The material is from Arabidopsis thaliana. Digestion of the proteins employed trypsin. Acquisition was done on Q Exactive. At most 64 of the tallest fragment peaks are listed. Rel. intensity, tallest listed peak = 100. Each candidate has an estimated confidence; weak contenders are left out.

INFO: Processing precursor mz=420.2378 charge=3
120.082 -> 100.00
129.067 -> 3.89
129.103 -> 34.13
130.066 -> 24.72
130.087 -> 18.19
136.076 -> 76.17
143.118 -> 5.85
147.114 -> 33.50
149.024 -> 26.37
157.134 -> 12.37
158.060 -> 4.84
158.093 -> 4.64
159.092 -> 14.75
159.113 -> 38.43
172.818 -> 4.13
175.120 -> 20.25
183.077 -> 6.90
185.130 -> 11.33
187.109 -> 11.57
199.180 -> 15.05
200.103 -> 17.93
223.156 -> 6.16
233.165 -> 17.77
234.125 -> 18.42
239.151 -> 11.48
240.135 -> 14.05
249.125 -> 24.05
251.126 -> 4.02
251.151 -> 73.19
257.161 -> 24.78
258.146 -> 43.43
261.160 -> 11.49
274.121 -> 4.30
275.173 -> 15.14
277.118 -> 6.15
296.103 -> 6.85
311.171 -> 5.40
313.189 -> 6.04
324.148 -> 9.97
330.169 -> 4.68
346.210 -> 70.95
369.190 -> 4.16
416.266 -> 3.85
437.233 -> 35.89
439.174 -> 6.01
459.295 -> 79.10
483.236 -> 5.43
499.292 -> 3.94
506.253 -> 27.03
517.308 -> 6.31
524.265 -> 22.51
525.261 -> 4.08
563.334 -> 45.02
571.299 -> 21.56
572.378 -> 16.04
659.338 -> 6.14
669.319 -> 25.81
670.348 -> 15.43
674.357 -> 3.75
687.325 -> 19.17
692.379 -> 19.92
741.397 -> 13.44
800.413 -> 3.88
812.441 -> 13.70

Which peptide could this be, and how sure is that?
1. LHWSYLLAQK, 99%

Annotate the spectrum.
- 129.103: y1-H2O
- 130.087: y1-NH3
- 136.076: Y immonium
- 147.114: y1
- 157.134: int. LA-CO
- 159.092: W immonium
- 185.130: int. LA
- 200.103: int. AQ
- 223.156: a2
- 251.151: b2
- 257.161: y2-H2O
- 258.146: y2-NH3
- 274.121: int. WS
- 275.173: y2
- 313.189: int. LAQ
- 324.148: int. HW
- 346.210: y3
- 437.233: b3
- 459.295: y4
- 506.253: b4-H2O
- 524.265: b4
- 572.378: y5
- 659.338: a5
- 669.319: b5-H2O
- 687.325: b5
- 800.413: b6

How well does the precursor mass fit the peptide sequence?
The m/z should be 420.2363 in theory, so the error is +3.6 ppm.

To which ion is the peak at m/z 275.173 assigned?
m/z 275.173 = y2; the last 2 residues (QK), charge 1+.

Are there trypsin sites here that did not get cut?
Zero missed sites.